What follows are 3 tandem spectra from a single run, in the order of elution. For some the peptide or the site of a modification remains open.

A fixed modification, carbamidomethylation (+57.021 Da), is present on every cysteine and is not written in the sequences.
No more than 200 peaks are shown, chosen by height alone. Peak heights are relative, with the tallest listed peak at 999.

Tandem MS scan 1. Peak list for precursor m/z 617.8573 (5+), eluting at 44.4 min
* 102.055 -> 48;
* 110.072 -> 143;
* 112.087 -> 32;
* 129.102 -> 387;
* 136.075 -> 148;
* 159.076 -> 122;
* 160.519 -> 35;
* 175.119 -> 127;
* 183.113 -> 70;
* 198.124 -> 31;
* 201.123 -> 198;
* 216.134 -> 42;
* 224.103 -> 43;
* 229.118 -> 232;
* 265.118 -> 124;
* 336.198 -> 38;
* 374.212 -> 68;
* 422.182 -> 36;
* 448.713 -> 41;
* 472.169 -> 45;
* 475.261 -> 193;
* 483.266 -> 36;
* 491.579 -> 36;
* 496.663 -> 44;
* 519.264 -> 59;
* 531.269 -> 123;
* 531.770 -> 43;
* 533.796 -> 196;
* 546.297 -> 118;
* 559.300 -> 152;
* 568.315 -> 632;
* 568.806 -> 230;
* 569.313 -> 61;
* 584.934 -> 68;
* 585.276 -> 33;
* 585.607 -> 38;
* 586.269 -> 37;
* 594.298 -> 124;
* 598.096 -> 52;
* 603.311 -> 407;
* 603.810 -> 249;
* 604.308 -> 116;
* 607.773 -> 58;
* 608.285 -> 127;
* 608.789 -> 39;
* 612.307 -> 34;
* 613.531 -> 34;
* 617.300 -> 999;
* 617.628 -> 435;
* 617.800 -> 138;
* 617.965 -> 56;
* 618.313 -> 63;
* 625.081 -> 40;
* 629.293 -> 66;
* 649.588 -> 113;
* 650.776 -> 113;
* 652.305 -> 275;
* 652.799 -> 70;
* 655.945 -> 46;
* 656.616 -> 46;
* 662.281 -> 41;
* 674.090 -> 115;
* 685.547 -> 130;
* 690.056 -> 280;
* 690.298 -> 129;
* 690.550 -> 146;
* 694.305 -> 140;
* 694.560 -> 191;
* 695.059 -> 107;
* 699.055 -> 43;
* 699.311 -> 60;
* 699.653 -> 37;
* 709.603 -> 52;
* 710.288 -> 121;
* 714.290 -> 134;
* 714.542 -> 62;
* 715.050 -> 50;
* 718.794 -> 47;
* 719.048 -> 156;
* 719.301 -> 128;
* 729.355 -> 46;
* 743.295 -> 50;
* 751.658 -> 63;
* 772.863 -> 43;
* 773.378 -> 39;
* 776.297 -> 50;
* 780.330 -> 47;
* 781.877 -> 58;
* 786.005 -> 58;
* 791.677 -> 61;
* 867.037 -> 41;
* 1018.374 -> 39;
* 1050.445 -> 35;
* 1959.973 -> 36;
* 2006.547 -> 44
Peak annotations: 102.06 imm. E, 110.07 imm. H, 112.09 imm. R-NH3, 175.12 y1, 201.12 a2, 229.12 b2, 374.21 y3, 475.26 y4, 546.30 y5, 603.31 y11-H3PO4^2, 603.81 y11-H3PO4^2 M+1, 604.31 y11-H3PO4^2 M+2, 652.31 y11^2, 729.36 y7-NH3, 1050.45 y9
Proposed sequence: IDASKNEEDEGHSNSS[+79.9663]PRHS[+79.9663]EAATAQR isolated at M+2 [moderate, 75%]
Neutral mass: 3084.250 Da (M+2 peak)

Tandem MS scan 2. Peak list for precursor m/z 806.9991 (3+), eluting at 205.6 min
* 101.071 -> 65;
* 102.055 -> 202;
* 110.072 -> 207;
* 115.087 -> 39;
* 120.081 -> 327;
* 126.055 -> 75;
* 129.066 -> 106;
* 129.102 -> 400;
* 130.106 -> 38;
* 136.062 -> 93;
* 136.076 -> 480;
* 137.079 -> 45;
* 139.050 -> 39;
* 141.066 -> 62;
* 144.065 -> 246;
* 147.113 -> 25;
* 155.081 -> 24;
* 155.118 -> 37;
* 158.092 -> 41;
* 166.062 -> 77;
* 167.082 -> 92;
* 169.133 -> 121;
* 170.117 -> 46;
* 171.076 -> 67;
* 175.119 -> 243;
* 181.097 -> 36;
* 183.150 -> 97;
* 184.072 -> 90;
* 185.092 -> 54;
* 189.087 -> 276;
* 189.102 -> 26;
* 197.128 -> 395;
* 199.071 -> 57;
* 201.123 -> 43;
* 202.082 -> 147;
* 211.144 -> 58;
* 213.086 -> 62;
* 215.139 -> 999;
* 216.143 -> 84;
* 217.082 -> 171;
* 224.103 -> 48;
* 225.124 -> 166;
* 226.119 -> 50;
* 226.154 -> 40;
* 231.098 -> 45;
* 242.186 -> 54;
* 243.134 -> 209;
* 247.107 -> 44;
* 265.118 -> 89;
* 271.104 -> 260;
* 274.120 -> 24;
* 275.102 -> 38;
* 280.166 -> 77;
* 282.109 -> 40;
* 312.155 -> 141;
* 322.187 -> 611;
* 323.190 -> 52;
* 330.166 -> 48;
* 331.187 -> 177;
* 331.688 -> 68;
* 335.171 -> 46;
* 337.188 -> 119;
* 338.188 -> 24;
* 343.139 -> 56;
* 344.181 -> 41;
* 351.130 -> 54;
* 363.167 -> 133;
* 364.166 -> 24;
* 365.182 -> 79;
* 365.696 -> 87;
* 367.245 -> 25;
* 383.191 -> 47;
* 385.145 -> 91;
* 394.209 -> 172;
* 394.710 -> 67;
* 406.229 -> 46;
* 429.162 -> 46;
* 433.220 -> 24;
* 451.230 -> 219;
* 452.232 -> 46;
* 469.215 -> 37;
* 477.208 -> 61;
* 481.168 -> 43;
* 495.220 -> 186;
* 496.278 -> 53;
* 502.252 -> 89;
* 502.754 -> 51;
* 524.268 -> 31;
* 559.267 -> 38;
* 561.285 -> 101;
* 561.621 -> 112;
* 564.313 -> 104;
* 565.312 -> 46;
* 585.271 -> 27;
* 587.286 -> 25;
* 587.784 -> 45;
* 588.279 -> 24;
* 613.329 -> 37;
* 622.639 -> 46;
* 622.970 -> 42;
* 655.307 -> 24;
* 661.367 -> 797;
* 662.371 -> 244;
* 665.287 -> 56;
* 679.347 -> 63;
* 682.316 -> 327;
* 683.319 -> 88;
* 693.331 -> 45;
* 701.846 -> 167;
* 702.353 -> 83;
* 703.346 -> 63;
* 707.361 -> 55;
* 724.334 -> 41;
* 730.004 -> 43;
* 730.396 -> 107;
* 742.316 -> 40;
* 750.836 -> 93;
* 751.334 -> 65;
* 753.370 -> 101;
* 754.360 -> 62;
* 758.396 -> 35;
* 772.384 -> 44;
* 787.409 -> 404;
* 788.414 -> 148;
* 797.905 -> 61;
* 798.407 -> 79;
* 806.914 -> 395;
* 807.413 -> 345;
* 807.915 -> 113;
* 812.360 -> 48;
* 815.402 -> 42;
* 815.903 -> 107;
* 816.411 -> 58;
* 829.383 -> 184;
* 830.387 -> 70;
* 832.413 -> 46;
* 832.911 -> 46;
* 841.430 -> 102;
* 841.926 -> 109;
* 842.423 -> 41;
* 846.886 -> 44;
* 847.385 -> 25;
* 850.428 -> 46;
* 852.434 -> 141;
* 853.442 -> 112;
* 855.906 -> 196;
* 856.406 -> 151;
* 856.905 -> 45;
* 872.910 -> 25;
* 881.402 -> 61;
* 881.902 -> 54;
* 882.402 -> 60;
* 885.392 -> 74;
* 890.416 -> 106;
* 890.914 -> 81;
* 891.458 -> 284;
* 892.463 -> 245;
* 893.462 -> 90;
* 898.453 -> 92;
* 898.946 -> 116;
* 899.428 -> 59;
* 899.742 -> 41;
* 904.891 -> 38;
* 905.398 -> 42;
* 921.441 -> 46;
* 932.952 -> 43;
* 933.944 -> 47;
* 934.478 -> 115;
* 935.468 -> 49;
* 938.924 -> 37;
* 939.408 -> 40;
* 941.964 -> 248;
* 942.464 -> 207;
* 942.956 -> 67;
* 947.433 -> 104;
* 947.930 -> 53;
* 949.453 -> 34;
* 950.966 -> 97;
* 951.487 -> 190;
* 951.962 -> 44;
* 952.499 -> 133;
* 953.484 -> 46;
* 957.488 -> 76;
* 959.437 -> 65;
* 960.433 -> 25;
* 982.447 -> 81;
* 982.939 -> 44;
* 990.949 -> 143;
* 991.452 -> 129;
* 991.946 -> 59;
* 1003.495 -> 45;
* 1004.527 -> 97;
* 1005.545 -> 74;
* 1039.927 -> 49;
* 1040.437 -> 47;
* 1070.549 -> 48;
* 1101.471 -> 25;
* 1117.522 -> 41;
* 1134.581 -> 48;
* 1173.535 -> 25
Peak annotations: 102.06 a1, 120.08 imm. F, 158.09 y1-NH3, 175.12 y1, 215.14 a2, 216.14 a2 M+1, 225.12 b2-H2O, 226.12 y3^2, 243.13 b2, 312.16 b3-H2O, 322.19 y2, 323.19 y2 M+1, 330.17 b3, 331.19 y5^2, 331.69 y5^2 M+1, 365.70 y6-H3PO4^2, 367.25 internal PLR, 394.21 y7-H3PO4^2, 394.71 y7-H3PO4^2 M+1, 433.22 y3-H2O, 451.23 y3, 452.23 y3 M+1, 564.31 y4, 565.31 y4 M+1, 661.37 y5, 662.37 y5 M+1, 730.40 y6-H3PO4, 750.84 y12-H3PO4^2, 751.33 y12-H3PO4^2 M+1, 787.41 y7-H3PO4, 788.41 y7-H3PO4 M+1, 855.91 y14-H3PO4^2, 856.41 y14-H3PO4^2 M+1, 856.91 y14-H3PO4^2 M+2, 885.39 y7, 904.89 y14^2, 905.40 y14^2 M+1, 934.48 y8-H3PO4, 939.41 y15-H3PO4^2, 959.44 b8-H2O, 960.43 b8-H2O M+1, 1101.47 y9-H3PO4
Proposed sequence: ELSNS[+79.9663]PLRENS[+79.9663]FGS[+79.9663]PLEFR [moderate, 75%]; or ELS[+79.9663]NSPLRENS[+79.9663]FGS[+79.9663]PLEFR [very weak, 10%]
The fragments leave the site open.
Source protein: Serine/arginine repetitive matrix protein 2 (SRRM2, Q9UQ35); Location: 1316-1334; Species: Homo sapiens; Neutral mass: 2417.975 Da

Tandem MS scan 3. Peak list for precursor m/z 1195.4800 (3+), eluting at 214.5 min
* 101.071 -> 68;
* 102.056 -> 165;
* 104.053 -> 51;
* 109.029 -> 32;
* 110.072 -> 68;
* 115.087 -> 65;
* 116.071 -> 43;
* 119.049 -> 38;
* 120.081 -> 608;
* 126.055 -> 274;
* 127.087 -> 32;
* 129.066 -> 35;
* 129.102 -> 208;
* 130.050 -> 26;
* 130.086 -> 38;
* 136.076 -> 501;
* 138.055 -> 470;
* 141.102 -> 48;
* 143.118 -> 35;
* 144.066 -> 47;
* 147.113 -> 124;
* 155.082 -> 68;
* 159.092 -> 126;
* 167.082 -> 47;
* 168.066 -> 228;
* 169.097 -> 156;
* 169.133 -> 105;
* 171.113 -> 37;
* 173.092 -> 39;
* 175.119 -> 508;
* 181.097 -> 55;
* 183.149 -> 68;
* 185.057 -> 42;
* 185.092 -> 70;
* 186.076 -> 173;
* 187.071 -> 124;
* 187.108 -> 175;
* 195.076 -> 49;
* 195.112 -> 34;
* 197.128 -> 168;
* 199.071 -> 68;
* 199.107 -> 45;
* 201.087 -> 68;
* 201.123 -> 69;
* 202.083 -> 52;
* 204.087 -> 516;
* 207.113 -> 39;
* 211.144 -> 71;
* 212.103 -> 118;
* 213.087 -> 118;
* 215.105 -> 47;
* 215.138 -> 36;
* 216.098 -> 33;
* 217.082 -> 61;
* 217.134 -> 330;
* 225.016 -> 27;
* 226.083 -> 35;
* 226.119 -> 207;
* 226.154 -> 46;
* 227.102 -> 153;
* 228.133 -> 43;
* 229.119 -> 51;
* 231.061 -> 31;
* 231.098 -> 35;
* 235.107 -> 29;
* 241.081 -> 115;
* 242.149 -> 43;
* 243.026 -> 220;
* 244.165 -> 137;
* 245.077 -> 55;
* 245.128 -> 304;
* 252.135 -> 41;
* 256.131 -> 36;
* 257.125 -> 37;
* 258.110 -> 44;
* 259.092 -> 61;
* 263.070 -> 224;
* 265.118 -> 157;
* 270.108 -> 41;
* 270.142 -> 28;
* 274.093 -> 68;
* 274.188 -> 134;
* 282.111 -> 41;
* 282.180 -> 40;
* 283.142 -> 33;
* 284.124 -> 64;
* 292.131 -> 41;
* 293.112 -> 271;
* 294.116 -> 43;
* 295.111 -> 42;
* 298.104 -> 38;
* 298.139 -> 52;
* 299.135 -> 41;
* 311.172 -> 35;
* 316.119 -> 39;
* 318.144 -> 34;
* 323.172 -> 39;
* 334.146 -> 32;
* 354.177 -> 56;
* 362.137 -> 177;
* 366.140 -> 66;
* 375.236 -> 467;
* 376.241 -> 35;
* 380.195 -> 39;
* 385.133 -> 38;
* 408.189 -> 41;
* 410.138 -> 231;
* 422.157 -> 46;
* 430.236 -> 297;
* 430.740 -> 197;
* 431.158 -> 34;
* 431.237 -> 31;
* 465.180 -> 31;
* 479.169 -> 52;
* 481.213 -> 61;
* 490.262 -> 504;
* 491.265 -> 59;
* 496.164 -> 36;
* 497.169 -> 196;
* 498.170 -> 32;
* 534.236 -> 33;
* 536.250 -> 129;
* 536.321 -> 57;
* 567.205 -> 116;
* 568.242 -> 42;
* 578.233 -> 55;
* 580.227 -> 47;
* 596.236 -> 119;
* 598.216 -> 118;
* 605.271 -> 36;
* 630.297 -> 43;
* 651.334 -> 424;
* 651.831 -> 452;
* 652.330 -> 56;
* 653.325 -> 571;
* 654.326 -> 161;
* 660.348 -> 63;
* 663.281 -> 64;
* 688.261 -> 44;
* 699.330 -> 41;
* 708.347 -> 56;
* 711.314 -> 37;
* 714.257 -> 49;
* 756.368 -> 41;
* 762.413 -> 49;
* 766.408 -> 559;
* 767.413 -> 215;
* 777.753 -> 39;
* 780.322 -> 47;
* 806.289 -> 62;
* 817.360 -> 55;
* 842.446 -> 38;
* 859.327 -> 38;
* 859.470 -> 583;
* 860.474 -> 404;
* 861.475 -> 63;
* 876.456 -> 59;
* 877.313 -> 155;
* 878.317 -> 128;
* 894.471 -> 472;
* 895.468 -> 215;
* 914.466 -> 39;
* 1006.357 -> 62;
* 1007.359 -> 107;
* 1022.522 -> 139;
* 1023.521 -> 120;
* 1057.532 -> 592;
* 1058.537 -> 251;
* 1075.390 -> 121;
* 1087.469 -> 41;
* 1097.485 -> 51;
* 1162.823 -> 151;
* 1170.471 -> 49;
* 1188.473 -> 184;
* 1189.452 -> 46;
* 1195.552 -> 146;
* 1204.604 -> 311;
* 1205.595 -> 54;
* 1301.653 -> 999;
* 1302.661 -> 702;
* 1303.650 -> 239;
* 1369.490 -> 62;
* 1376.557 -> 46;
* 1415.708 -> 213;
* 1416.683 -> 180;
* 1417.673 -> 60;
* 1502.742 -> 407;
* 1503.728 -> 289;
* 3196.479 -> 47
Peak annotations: 101.07 imm. Q, 102.06 imm. E, 104.05 imm. M, 120.08 imm. F, 136.08 imm. Y, 169.10 internal VS-H2O, 173.09 internal EA-CO, 175.12 y1, 187.07 internal EG, 187.11 internal VS, 197.13 internal IT-H2O, 199.07 internal DT-H2O, 201.09 internal EA, 201.12 internal TV, 202.08 internal SN, 207.11 internal SF-CO, 212.10 internal NP, 215.11 internal DV, 215.14 internal IT, 217.08 internal DT, 217.13 internal PF-CO, 231.10 internal EE-CO, 235.11 internal SF, 241.08 internal EE-H2O, 242.15 internal QL, 245.13 internal PF, 259.09 internal EE, 263.07 internal M[+15.9949]D, 265.12 a2, 274.19 y2, 292.13 internal YQ, 293.11 b2, 294.12 b2 M+1, 295.11 internal FM[+15.9949], 299.14 internal SNP, 362.14 internal M[+15.9949]DV, 375.24 y3, 376.24 y3 M+1, 408.19 internal PFY, 410.14 internal FM[+15.9949]D, 422.16 b3, 490.26 y4, 491.27 y4 M+1, 497.17 internal SFM[+15.9949]D, 498.17 internal SFM[+15.9949]D M+1, 536.25 internal PFYQ, 651.33 y10^2, 651.83 y10^2 M+1, 652.33 y10^2 M+2, 653.33 y5, 654.33 y5 M+1, 708.35 y11^2, 766.41 y6, 767.41 y6 M+1, 806.29 b7-H3PO4, 876.46 y7-H2O, 877.31 b8-H3PO4, 878.32 b8-H3PO4 M+1, 894.47 y7, 895.47 y7 M+1, 1006.36 b9-H3PO4, 1007.36 b9-H3PO4 M+1, 1057.53 y8, 1058.54 y8 M+1, 1204.60 y9, 1301.65 y10, 1302.66 y10 M+1, 1415.71 y11, 1502.74 y12
Proposed sequence: YEEGES[+79.9663]EAES[+79.9663]ITSFM[+15.9949]DVSNPFYQLYDTVR isolated at M+2 [weak, 40%]; or YEEGES[+79.9663]EAESITS[+79.9663]FM[+15.9949]DVSNPFYQLYDTVR isolated at M+2 [very weak, 25%]; or YEEGES[+79.9663]EAESIT[+79.9663]SFM[+15.9949]DVSNPFYQLYDTVR isolated at M+2 [very weak, 15%]; or YEEGESEAES[+79.9663]ITS[+79.9663]FM[+15.9949]DVSNPFYQLYDTVR isolated at M+2 [very weak, 5%]
The fragments leave the site open.
Source protein: Protein polybromo-1 (PBRM1, Q86U86); Location: 366-394; Species: Homo sapiens; Neutral mass: 3583.418 Da (M+2 peak)

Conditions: The sample originates from Homo sapiens. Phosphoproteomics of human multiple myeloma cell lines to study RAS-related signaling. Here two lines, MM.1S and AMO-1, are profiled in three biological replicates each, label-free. Sample details: health: multiple myeloma; strain: AMO-1; extract: phosphopeptide enrichment (Fe3+-IMAC). The digestion used trypsin. Acquisition details: instrument Q Exactive Plus, fragmentation HCD.